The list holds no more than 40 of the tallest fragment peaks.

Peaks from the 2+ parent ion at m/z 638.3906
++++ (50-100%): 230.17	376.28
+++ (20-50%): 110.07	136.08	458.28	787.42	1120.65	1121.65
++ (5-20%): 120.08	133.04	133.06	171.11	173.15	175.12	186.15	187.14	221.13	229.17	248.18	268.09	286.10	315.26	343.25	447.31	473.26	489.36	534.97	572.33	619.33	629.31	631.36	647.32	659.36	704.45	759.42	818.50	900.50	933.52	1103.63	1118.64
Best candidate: [TMT6plex]-LN[Deamidated]NSQIK[TMT6plex] (near certain, 99%)
Error: +5.2 ppm
Bond coverage: 6 of 6
Source protein: Lysosome-associated membrane glycoprotein 2 (Lamp2, P17047)
Position in protein: 279-285
Peak assignments:
y1 +K[TMT6plex]	376.28
y2 +I	489.36
y4 +SQ	704.45
y5 +N	818.50
y6 +N[Deamidated]	933.52
b1 +[TMT6plex]-L	343.25
b2 +N[Deamidated]	458.28
b3 +N	572.33
b4 +S	659.36
b5 +Q	787.42
b6 +I	900.50
a1	315.26
a4	631.36
a5	759.42
whole tag	230.17

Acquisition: In terms of species, the sample is from Mus musculus. The sample: strain: C57BL/6J; material: pancreatic islets.